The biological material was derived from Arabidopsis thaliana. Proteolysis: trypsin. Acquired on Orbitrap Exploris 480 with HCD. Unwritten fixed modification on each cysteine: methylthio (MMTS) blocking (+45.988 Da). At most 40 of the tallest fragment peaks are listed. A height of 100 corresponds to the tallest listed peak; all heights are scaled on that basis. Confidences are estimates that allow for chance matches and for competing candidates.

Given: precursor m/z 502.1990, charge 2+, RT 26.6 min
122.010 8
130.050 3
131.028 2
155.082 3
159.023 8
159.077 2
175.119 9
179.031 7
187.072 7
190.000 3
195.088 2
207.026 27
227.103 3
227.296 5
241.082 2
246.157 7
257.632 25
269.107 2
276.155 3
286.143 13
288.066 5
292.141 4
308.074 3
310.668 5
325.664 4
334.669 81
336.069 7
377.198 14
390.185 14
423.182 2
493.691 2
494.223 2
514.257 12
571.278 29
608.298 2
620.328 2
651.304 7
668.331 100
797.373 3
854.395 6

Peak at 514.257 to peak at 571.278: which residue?
The peaks are 57.021 apart, matching glycine (G) with residue mass 57.021.

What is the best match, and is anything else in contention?
* CGEPGHMAR | almost certain, 99%

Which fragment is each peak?
m/z 175.119: y1
m/z 246.157: y2
m/z 377.198: y3
m/z 514.257: y4
m/z 257.632: y4^2+
m/z 571.278: y5
m/z 286.143: y5^2+
m/z 668.331: y6
m/z 334.669: y6^2+
m/z 797.373: y7
m/z 854.395: y8
m/z 207.026: b2
m/z 336.069: b3
m/z 651.304: y6-17
m/z 390.185: y7-18^2+
m/z 122.010: a1
m/z 179.031: a2
m/z 308.074: a3
m/z 493.691: precursor-17^2+
m/z 155.082: internal-PG
m/z 159.077: internal-GE-28
m/z 187.072: internal-GE
m/z 195.088: internal-GH
m/z 227.103: internal-EP
m/z 269.107: internal-HM
m/z 292.141: internal-PGH
m/z 423.182: internal-PGHM
m/z 494.223: internal-PGHMA

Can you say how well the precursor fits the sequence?
Compared with the calculated m/z (502.1990), the error amounts to +0.1 ppm.

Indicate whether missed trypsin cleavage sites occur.
None present.

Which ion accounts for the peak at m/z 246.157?
m/z 246.157 is labelled y2, which refers to the last 2 residues (AR), charge 1+.